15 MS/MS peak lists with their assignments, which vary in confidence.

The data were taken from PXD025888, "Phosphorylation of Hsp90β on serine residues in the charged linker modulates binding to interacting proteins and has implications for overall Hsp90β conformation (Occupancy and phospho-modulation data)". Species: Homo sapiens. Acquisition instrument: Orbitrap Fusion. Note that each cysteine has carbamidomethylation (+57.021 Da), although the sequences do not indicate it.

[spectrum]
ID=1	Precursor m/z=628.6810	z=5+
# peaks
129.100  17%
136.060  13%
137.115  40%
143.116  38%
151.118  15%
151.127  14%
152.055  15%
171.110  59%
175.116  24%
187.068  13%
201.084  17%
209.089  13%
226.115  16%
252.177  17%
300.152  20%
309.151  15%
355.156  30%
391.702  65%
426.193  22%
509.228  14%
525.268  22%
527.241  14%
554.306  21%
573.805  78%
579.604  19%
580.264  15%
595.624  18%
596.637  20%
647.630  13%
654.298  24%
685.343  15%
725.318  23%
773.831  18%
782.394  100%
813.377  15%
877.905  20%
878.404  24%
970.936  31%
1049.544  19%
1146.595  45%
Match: unassigned

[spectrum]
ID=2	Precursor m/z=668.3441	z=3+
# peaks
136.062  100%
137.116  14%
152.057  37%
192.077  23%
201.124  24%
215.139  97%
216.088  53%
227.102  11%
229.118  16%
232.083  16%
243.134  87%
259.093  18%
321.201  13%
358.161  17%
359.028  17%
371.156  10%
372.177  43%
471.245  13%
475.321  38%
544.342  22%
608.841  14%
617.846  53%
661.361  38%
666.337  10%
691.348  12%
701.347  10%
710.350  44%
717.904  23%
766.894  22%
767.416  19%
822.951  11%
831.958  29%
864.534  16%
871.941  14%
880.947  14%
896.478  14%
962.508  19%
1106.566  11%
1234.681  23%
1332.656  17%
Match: IEEVLSPEGSPSK[Label:13C(6)15N(2)]S[Phospho]PSK[Label:13C(6)15N(2)]K[Label:13C(6)15N(2)], 95%
Peak labels: 475.32 [y4], 962.51 [y8], 1106.57 [y10], 1332.66 [y12], 710.35 [y13^2+], 766.89 [y14^2+], 880.95 [y16^2+], 243.13 [b2], 372.18 [b3], 471.25 [b4], 137.12 [y1-18], 544.34 [y5-98], 864.53 [y8-98], 1234.68 [y12-98], 617.85 [y12-98^2+], 661.36 [y13-98^2+], 701.35 [y13-18^2+], 717.90 [y14-98^2+], 831.96 [y16-98^2+], 871.94 [y16-18^2+], 896.48 [y17-98^2+], 215.14 [a2], 201.12 [int. LS], 227.10 [int. PE], 229.12 [int. EV], 259.09 [int. EE], 321.20 [int. PSK[Label:13C(6)15N(2)]], 358.16 [int. EEV], 371.16 [int. SPEG]

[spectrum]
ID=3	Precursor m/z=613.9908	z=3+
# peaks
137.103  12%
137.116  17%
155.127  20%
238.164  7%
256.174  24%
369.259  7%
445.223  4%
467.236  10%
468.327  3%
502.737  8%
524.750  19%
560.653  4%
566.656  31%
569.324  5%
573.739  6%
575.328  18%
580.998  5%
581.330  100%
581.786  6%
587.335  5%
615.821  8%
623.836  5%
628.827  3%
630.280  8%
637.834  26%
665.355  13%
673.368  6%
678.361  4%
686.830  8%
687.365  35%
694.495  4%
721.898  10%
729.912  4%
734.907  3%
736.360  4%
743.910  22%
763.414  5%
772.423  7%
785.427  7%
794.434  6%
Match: STS[Phospho]R[Label:13C(6)15N(4)]DR[Label:13C(6)15N(4)]LDDIIVLTK[Label:13C(6)15N(2)], 45% / S[Phospho]TSR[Label:13C(6)15N(4)]DR[Label:13C(6)15N(4)]LDDIIVLTK[Label:13C(6)15N(2)], 40% / ST[Phospho]SR[Label:13C(6)15N(4)]DR[Label:13C(6)15N(4)]LDDIIVLTK[Label:13C(6)15N(2)], 15%
The peaks do not settle the modification site.
Peak labels, taking the likeliest candidate: 155.13 [y1], 256.17 [y2], 369.26 [y3], 468.33 [y4], 694.50 [y6], 573.74 [b9^2+], 630.28 [b10^2+], 736.36 [b12^2+], 137.12 [y1-18], 238.16 [y2-18], 467.24 [b8-98^2+], 524.75 [b9-98^2+], 637.83 [b11-98^2+], 687.37 [b12-98^2+], 743.91 [b13-98^2+], 794.43 [b14-98^2+], 581.33 [precursor-98^3+]

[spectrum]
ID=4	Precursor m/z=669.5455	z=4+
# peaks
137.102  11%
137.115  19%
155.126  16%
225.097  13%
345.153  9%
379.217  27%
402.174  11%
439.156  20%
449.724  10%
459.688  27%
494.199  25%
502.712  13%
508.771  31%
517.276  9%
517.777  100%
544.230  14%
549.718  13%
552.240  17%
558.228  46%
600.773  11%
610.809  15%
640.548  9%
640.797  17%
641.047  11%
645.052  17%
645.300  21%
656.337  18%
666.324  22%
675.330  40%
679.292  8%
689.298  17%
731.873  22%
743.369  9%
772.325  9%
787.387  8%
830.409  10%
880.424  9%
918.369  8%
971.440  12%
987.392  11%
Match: [Acetyl]-SGDHLHNDS[Phospho]QIEADFR[Label:13C(6)15N(4)]LNDSHK[Label:13C(6)15N(2)], 99%
Peak labels: 155.13 [y1], 379.22 [y3], 517.78 [y8^2+], 610.81 [y10^2+], 675.33 [y11^2+], 731.87 [y12^2+], 439.16 [b4], 552.24 [b5], 689.30 [b6], 345.15 [b6^2+], 402.17 [b7^2+], 918.37 [b8], 459.69 [b8^2+], 137.12 [y1-18], 508.77 [y8-18^2+], 666.32 [y11-18^2+], 787.39 [y13-17^2+], 830.41 [y14-98^2+], 987.39 [b9-98], 494.20 [b9-98^2+], 558.23 [b10-98^2+], 679.29 [b12-98^2+], 772.33 [b14-98^2+], 645.05 [precursor-98^4+], 225.10 [int. SH], 645.30 [precursor-98^4+ 13C]

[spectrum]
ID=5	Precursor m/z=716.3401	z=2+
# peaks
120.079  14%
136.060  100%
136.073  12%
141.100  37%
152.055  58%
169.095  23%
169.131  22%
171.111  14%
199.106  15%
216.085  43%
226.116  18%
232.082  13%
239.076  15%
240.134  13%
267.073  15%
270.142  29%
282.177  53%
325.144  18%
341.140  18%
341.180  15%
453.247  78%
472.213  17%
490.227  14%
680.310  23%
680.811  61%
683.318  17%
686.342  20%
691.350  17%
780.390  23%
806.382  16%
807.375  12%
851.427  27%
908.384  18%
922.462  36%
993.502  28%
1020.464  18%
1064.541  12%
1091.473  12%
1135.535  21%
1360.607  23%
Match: TPAAAAAMNLAS[Phospho]PR[Label:13C(6)15N(4)], 99%
Peak labels: 282.18 [y2], 1020.46 [y9], 1091.47 [y10], 199.11 [b2], 270.14 [b3], 341.18 [b4], 780.39 [y7-98], 851.43 [y8-98], 922.46 [y9-98], 993.50 [y10-98], 1064.54 [y11-98], 171.11 [a2], 240.13 [int. PAA], 453.25 [int. PAAAAA]

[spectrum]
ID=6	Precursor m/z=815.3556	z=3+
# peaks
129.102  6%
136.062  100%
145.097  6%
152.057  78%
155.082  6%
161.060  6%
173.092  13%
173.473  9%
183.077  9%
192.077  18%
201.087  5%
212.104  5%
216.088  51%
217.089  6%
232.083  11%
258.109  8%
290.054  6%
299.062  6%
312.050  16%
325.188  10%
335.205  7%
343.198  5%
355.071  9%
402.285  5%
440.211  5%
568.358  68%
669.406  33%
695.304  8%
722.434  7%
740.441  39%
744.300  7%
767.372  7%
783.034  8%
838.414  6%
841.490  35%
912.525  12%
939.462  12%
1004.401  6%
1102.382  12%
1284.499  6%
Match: no peptide assigned

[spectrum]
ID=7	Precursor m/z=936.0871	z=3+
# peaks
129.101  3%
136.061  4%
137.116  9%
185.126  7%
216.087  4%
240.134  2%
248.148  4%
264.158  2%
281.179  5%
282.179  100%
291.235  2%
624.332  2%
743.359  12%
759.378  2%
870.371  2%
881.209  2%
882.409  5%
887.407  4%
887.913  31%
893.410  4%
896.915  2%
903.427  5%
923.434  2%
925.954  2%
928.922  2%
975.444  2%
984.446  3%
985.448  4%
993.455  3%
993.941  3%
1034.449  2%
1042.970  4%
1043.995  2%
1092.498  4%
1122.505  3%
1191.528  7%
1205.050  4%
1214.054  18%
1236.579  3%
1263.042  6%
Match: none found

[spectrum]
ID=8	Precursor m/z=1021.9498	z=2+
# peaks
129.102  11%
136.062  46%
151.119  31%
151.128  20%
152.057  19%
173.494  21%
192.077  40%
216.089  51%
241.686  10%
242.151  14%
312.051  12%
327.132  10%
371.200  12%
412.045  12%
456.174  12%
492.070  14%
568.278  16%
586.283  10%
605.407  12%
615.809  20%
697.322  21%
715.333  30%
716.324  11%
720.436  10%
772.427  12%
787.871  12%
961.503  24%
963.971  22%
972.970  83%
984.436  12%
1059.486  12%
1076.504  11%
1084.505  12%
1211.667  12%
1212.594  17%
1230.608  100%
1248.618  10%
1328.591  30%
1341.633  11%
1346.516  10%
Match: unassigned

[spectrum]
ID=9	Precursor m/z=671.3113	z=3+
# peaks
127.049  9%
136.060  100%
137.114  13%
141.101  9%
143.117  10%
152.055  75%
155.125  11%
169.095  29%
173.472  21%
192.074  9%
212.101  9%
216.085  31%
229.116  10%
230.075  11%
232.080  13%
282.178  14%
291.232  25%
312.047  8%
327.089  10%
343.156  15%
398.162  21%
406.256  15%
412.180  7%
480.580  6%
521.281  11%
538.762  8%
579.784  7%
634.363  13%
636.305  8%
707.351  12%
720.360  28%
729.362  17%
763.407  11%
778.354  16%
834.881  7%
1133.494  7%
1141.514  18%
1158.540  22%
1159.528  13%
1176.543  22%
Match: GGIDNPAITS[Phospho]DQELDDK[Label:13C(6)15N(2)]K[Label:13C(6)15N(2)], 75% / GGIDNPAIT[Phospho]SDQELDDK[Label:13C(6)15N(2)]K[Label:13C(6)15N(2)], 20%
The peaks do not settle the modification site.
Peak labels, taking the likeliest candidate: 155.13 [y1], 291.23 [y2], 406.26 [y3], 521.28 [y4], 634.36 [y5], 763.41 [y6], 778.35 [y13^2+], 343.16 [b4], 137.11 [y1-18], 1176.54 [y10-98], 729.36 [y13-98^2+], 720.36 [b8-18], 282.18 [int. PAI], 398.16 [int. DNPA]

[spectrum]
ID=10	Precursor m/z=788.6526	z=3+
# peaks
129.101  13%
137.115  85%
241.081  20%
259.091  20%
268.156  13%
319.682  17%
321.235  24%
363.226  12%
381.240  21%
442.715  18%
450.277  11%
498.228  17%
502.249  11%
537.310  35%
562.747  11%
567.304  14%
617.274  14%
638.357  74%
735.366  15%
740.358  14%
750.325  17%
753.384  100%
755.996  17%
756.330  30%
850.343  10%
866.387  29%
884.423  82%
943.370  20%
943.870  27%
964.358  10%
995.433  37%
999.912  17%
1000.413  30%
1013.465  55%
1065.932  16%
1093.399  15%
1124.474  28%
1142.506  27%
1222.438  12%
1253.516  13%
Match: K[Label:13C(6)15N(2)]MLGEDS[Phospho]DEEEEMDTSER[Label:13C(6)15N(4)]K[Label:13C(6)15N(2)], 99%
Peak labels: 321.24 [y2], 450.28 [y3], 537.31 [y4], 638.36 [y5], 319.68 [y5^2+], 753.38 [y6], 884.42 [y7], 442.72 [y7^2+], 1013.47 [y8], 1142.51 [y9], 268.16 [b2], 381.24 [b3], 567.30 [b5], 964.36 [b8], 1093.40 [b9], 1222.44 [b10], 137.12 [y1-18], 735.37 [y6-18], 850.34 [y14-98^2+], 943.37 [y16-98^2+], 999.91 [y17-98^2+], 363.23 [b3-18], 756.00 [precursor-98^3+], 241.08 [int. EE-18], 259.09 [int. EE], 756.33 [precursor-98^3+ 13C], 943.87 [y16-98^2+ 13C], 1000.41 [y17-98^2+ 13C]

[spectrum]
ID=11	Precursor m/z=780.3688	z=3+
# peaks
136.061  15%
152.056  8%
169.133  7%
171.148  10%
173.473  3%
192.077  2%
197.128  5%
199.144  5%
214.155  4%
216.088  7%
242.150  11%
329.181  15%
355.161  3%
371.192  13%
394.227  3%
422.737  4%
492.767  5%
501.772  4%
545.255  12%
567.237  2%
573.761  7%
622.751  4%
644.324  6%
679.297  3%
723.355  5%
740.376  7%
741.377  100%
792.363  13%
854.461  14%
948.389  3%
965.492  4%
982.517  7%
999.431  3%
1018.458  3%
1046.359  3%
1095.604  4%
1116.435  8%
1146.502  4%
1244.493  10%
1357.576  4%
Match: VVNTDHGS[Phospho]PEQLQIPVTDSGR[Label:13C(6)15N(4)], 95%
Peak labels: 242.15 [y2], 329.18 [y3], 545.26 [y5], 644.32 [y6], 741.38 [y7], 371.19 [y7^2+], 854.46 [y8], 982.52 [y9], 1095.60 [y10], 199.14 [b2], 1116.44 [b10], 1244.49 [b11], 622.75 [b11^2+], 1357.58 [b12], 679.30 [b12^2+], 965.49 [y9-17], 792.36 [b8-98], 1018.46 [b10-98], 573.76 [b11-98^2+], 171.15 [a2], 169.13 [int. PV-28], 197.13 [int. PV], 355.16 [int. PEQ]

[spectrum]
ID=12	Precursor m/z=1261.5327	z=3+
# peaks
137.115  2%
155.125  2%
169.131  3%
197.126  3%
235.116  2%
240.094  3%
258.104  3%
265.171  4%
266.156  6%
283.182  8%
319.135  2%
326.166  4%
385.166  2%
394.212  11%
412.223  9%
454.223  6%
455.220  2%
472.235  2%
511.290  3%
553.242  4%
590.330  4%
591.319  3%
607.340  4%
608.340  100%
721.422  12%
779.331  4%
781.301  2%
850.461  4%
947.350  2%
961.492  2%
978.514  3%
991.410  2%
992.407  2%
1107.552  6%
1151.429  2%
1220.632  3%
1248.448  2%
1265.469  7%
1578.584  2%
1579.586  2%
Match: NGFPHPEPDCNPSEAASEES[Phospho]NSEIEQEIPVEQK[Label:13C(6)15N(2)], 30% / NGFPHPEPDCNPSEAASEESNS[Phospho]EIEQEIPVEQK[Label:13C(6)15N(2)], 30% / NGFPHPEPDCNPSEAAS[Phospho]EESNSEIEQEIPVEQK[Label:13C(6)15N(2)], 25% / NGFPHPEPDCNPS[Phospho]EAASEESNSEIEQEIPVEQK[Label:13C(6)15N(2)], 10%
The peaks do not settle the modification site.
Peak labels, taking the likeliest candidate: 155.13 [y1], 283.18 [y2], 412.22 [y3], 511.29 [y4], 608.34 [y5], 721.42 [y6], 850.46 [y7], 978.51 [y8], 1107.55 [y9], 1220.63 [y10], 319.14 [b3], 553.24 [b5], 779.33 [b7], 991.41 [b9], 1151.43 [b10], 1265.47 [b11], 1578.58 [b14], 137.12 [y1-18], 265.17 [y2-18], 266.16 [y2-17], 394.21 [y3-18], 590.33 [y5-18], 591.32 [y5-17], 961.49 [y8-17], 1248.45 [b11-17], 781.30 [b14-17^2+], 1579.59 [b28-17^2+], 169.13 [int. PV-28], 197.13 [int. PV], 235.12 [int. PH], 240.09 [int. EQ-18], 258.10 [int. EQ], 326.17 [int. PVE], 385.17 [int. PSEA], 454.22 [int. PVEQ], 455.22 [int. PVEQ 13C], 992.41 [b9 13C]

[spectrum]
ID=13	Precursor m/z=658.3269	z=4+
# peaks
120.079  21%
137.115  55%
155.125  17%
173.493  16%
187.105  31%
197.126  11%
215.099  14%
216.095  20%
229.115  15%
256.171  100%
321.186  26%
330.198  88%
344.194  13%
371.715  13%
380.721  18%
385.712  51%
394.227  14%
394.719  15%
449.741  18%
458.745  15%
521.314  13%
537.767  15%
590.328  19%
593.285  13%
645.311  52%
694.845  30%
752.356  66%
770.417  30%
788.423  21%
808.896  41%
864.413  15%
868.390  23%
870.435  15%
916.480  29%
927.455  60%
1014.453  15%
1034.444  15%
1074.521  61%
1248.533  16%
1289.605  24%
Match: K[Label:13C(6)15N(2)]LGDVS[Phospho]PTQIDVSQFGSFK[Label:13C(6)15N(2)]EDTK[Label:13C(6)15N(2)], 99%
Peak labels: 155.13 [y1], 256.17 [y2], 870.44 [y7], 927.46 [y8], 1074.52 [y9], 537.77 [y9^2+], 1289.61 [y11], 645.31 [y11^2+], 694.85 [y12^2+], 752.36 [y13^2+], 808.90 [y14^2+], 521.31 [b5], 1014.45 [b9], 137.12 [y1-18], 120.08 [y2-17^2+], 593.29 [y10-17^2+], 864.41 [y15-17^2+], 590.33 [b6-98], 344.19 [b7-98^2+], 788.42 [b8-98], 868.39 [b8-18], 394.72 [b8-98^2+], 916.48 [b9-98], 458.75 [b9-98^2+], 187.11 [int. VS], 215.10 [int. DV], 216.10 [int. SQ], 229.12 [int. ID]

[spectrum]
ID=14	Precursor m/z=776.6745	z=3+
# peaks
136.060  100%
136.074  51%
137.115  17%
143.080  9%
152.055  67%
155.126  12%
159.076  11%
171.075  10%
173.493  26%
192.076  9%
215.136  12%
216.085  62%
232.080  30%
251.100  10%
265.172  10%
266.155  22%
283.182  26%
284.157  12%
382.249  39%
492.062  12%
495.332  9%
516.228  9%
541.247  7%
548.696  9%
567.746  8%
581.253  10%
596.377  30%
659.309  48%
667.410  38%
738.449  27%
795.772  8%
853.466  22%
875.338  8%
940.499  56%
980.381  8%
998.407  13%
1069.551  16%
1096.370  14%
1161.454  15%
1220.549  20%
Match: TGS[Phospho]TSSK[Label:13C(6)15N(2)]EDDYESDAATIVQK[Label:13C(6)15N(2)], 30% / TGSTS[Phospho]SK[Label:13C(6)15N(2)]EDDYESDAATIVQK[Label:13C(6)15N(2)], 30% / TGSTSS[Phospho]K[Label:13C(6)15N(2)]EDDYESDAATIVQK[Label:13C(6)15N(2)], 20% / TGST[Phospho]SSK[Label:13C(6)15N(2)]EDDYESDAATIVQK[Label:13C(6)15N(2)], 15%
The peaks do not settle the modification site.
Peak labels, taking the likeliest candidate: 155.13 [y1], 283.18 [y2], 382.25 [y3], 495.33 [y4], 596.38 [y5], 667.41 [y6], 738.45 [y7], 853.47 [y8], 940.50 [y9], 1069.55 [y10], 159.08 [b2], 1096.37 [b10], 548.70 [b10^2+], 795.77 [b14^2+], 137.12 [y1-18], 265.17 [y2-18], 266.16 [y2-17], 998.41 [b10-98], 1161.45 [b11-98], 143.08 [int. AA], 215.14 [int. TI], 136.07 [imm. Y]

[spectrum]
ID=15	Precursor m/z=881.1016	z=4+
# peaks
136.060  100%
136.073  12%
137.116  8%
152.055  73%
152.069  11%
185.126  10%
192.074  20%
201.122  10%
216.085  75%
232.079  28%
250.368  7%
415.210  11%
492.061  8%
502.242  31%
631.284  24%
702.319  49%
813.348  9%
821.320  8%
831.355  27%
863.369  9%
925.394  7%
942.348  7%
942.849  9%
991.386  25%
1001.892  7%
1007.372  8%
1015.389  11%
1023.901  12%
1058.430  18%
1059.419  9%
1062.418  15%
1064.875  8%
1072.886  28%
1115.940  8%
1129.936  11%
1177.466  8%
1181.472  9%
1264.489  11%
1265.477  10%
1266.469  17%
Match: SEDADR[Label:13C(6)15N(4)]CTLPEHES[Phospho]PSQDISDACEAESTER[Label:13C(6)15N(4)], 70% / SEDADR[Label:13C(6)15N(4)]CTLPEHESPS[Phospho]QDISDACEAESTER[Label:13C(6)15N(4)], 15%
The peaks do not settle the modification site.
Peak labels, taking the likeliest candidate: 185.13 [y1], 415.21 [y3], 502.24 [y4], 631.28 [y5], 702.32 [y6], 831.36 [y7], 991.39 [y8], 1062.42 [y9], 1177.47 [y10], 1264.49 [y11], 1058.43 [b9], 1015.39 [b17^2+], 1072.89 [b18^2+], 1007.37 [b26^3+], 813.35 [y7-18], 1001.89 [y18-98^2+], 942.35 [b16-18^2+], 942.85 [b16-17^2+], 1023.90 [b18-98^2+], 1181.47 [b21-98^2+], 201.12 [int. IS], 1059.42 [b9 13C], 1265.48 [y11 13C]